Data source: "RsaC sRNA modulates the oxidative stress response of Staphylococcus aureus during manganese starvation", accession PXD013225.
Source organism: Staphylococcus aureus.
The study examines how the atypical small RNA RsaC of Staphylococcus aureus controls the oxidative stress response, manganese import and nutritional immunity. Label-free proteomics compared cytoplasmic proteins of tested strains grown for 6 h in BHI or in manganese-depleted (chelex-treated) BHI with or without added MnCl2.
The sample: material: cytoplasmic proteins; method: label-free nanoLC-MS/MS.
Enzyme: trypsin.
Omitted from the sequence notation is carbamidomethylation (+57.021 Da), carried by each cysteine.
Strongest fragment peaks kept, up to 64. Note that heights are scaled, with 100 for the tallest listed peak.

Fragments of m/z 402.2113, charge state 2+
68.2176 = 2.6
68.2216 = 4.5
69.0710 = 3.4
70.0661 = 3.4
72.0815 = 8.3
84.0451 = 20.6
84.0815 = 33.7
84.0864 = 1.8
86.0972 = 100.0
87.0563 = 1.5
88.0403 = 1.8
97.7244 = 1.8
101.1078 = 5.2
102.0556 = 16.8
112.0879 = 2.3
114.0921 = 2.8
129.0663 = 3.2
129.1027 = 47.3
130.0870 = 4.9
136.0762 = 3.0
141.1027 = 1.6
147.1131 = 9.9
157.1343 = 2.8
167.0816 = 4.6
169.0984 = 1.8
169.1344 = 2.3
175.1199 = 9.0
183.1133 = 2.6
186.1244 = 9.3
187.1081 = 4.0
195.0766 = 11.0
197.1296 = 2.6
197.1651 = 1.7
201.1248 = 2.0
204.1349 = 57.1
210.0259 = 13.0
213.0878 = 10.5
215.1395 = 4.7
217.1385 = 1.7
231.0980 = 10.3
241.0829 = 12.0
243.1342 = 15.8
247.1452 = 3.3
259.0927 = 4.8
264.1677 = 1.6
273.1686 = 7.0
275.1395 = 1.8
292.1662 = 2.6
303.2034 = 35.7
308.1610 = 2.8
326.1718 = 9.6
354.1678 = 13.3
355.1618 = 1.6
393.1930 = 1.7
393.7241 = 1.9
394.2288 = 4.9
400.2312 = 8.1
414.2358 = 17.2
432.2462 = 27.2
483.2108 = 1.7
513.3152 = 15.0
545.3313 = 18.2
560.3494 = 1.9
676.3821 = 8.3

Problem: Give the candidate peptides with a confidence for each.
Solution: EEIEVGK
Confidence: 99%
Competing matches: none found

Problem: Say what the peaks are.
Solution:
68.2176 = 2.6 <unknown>
68.2216 = 4.5 <unknown>
69.0710 = 3.4 <unknown>
70.0661 = 3.4 <unknown>
72.0815 = 8.3 <V immonium>
84.0451 = 20.6 <E-18 immonium>
84.0815 = 33.7 <K-17 immonium>
84.0864 = 1.8 <unknown>
86.0972 = 100.0 <L/I immonium>
87.0563 = 1.5 <unknown>
88.0403 = 1.8 <unknown>
97.7244 = 1.8 <unknown>
101.1078 = 5.2 <K immonium>
102.0556 = 16.8 <a1>
112.0879 = 2.3 <unknown>
114.0921 = 2.8 <unknown>
129.0663 = 3.2 <unknown>
129.1027 = 47.3 <y1-18>
130.0870 = 4.9 <y1-17>
136.0762 = 3.0 <unknown>
141.1027 = 1.6 <unknown>
147.1131 = 9.9 <y1>
157.1343 = 2.8 <unknown>
167.0816 = 4.6 <unknown>
169.0984 = 1.8 <unknown>
169.1344 = 2.3 <unknown>
175.1199 = 9.0 <unknown>
183.1133 = 2.6 <unknown>
186.1244 = 9.3 <y2-18>
187.1081 = 4.0 <y2-17>
195.0766 = 11.0 <unknown>
197.1296 = 2.6 <unknown>
197.1651 = 1.7 <unknown>
201.1248 = 2.0 <unknown>
204.1349 = 57.1 <y2>
210.0259 = 13.0 <unknown>
213.0878 = 10.5 <unknown>
215.1395 = 4.7 <internal EI-28>
217.1385 = 1.7 <unknown>
231.0980 = 10.3 <a2>
241.0829 = 12.0 <b2-18>
243.1342 = 15.8 <internal EI>
247.1452 = 3.3 <unknown>
259.0927 = 4.8 <b2>
264.1677 = 1.6 <unknown>
273.1686 = 7.0 <y5^2>
275.1395 = 1.8 <unknown>
292.1662 = 2.6 <unknown>
303.2034 = 35.7 <y3>
308.1610 = 2.8 <unknown>
326.1718 = 9.6 <unknown>
354.1678 = 13.3 <b3-18>
355.1618 = 1.6 <unknown>
393.1930 = 1.7 <unknown>
393.7241 = 1.9 <unknown>
394.2288 = 4.9 <unknown>
400.2312 = 8.1 <unknown>
414.2358 = 17.2 <y4-18>
432.2462 = 27.2 <y4>
483.2108 = 1.7 <b4-18>
513.3152 = 15.0 <unknown>
545.3313 = 18.2 <y5>
560.3494 = 1.9 <unknown>
676.3821 = 8.3 <unknown>

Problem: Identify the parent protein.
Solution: Adenylosuccinate lyase (purB, Q99SX9), residues 173 to 179.

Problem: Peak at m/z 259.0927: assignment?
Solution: Ion: b2. m/z: 259.0927. Corresponds to the first 2 residues (EE), charge 1+.

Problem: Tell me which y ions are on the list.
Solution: y1, y2, y3, y4 and y5.